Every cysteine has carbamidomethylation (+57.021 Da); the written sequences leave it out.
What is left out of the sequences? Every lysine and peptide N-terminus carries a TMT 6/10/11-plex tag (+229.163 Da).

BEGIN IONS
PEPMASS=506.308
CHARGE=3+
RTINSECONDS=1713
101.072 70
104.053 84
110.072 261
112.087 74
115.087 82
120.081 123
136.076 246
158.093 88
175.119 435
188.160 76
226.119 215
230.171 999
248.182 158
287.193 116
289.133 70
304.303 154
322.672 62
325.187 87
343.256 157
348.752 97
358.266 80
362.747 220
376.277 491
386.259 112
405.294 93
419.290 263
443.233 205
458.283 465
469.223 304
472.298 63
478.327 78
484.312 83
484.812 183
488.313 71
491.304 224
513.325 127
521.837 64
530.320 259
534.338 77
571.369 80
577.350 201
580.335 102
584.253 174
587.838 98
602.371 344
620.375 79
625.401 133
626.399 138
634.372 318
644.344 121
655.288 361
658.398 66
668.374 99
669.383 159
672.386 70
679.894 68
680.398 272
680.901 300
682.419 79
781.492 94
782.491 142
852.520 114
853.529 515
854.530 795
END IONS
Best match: LN(deam)LSTRPEK, 99%
Monoisotopic mass: 1515.9026 Da | Share of listed intensity explained: 26% | Backbone bonds with an ion: 6 of 8 | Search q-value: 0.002 | Order taken from the database: T5-R6, P7-E8
Labelled peaks: {"112.087": "immonium R-NH3", "230.171": "tag ion", "343.256": "b1", "358.266": "y1-H2O", "376.277": "y1", "458.283": "b2", "530.320": "y7++", "571.369": "b3", "587.838": "y8++", "602.371": "y3", "658.398": "b4"}

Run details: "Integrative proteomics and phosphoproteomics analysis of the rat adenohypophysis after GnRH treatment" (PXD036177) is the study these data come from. Origin (species): Rattus norvegicus. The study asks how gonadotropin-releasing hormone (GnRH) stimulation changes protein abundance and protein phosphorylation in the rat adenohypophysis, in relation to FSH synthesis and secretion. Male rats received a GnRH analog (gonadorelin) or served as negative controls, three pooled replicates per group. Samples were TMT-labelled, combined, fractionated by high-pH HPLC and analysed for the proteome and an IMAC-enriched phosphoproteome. Conditions of this sample: material: adenohypophysis; multiplexed conditions: negative control and GnRH (gonadorelin) treated. Enzyme: trypsin. Precursors were fragmented using HCD; instrument: Q Exactive HF.